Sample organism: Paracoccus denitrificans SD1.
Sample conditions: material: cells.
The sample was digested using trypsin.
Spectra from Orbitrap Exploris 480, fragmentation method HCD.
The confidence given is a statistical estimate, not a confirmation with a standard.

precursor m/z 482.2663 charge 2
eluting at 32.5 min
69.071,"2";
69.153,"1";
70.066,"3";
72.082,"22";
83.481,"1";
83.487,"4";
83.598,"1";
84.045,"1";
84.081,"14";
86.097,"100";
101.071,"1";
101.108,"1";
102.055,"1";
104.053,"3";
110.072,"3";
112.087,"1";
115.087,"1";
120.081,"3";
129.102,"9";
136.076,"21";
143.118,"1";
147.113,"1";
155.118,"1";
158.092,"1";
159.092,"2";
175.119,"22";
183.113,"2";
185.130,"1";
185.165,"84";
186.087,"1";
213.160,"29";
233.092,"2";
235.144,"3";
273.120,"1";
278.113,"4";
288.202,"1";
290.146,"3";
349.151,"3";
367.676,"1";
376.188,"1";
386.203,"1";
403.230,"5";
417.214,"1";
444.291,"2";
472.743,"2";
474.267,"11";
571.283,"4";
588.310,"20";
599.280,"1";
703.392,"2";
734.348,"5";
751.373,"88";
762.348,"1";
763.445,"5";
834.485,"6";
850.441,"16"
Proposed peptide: IVYNALDR [99%]
Chemical formula: C43H70N12O13
Theoretical neutral mass: 962.5185 Da
Precursor error: -0.5 ppm
Matched intensity: 84%
Bonds covered: 7 of 7
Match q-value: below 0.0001
Source protein: Small ribosomal subunit protein uS7 (rpsG, A1B022)
Protein positions: 42-49
Organism: Paracoccus denitrificans
Neutral mass: 962.518 Da
Stretches of unproven order: none
Annotated peaks:
  86.097 imm. L/I
  751.373 y6+
  185.165 a2+
  213.160 b2+
  175.119 y1+
  72.082 imm. V
  136.076 imm. Y
  588.310 y5+
  850.441 y7+
  474.267 y4+
  734.348 y6-NH3+
  403.230 y3+
  278.113 internal YN
  571.283 y5-NH3+
  290.146 y2+
  349.151 internal YNA
  273.120 y2-NH3+
  386.203 y3-NH3+
  186.087 internal NA
  417.214 y7-NH3++
  367.676 y6-NH3++
  158.092 y1-NH3+
  112.087 imm. R-NH3
  185.130 internal AL
  376.188 y6++